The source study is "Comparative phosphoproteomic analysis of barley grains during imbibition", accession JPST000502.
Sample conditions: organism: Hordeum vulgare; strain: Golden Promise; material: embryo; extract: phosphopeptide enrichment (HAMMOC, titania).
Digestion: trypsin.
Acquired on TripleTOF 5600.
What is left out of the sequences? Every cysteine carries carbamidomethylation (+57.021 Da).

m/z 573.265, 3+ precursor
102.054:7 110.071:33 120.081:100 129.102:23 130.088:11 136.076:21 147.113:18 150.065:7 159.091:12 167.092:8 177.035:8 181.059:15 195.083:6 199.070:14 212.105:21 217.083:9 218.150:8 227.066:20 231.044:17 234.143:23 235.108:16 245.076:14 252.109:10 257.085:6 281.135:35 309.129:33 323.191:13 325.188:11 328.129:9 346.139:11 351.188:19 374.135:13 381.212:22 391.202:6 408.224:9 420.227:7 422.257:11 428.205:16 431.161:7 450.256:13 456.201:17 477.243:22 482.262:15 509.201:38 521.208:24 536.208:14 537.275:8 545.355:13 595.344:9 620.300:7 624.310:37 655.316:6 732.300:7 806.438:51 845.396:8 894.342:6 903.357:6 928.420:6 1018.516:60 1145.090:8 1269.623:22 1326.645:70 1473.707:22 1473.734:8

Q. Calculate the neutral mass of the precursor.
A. 1716.773 Da [(m/z − 1.00728) × 3].

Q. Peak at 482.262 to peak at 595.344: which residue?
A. The gap comes to 113.082. The residue that fits is leucine or isoleucine (L/I), residue mass 113.084.

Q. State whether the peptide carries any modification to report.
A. Nope.

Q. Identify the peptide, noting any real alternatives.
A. EDFGGGHPDPNLTYAK (0.99)

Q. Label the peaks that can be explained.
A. imm F = 120.081; y13 = 1326.645; y9 = 1018.516; y7 = 806.438; int(GGGH) = 309.129; imm H = 110.071; y1-H2O = 129.102; y14 = 1473.707; y3 = 381.212; y12 = 1269.623; imm Y = 136.076; b2-H2O = 227.066; y1 = 147.113; int(YA) = 235.108; y4 = 482.262; b2 = 245.076; b3-H2O = 374.135; y1-NH3 = 130.088; int(PNL) = 325.188; int(GGH) = 252.109; y5 = 595.344; a2 = 217.083; y2 = 218.150; a1 = 102.054; y13-NH3²⁺ = 655.316; b9-H2O = 894.342

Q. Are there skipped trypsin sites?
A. Zero.

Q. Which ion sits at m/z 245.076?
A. That peak, m/z 245.076, is b2: the first 2 residues (ED), charge 1+.

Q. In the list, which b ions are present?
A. b2.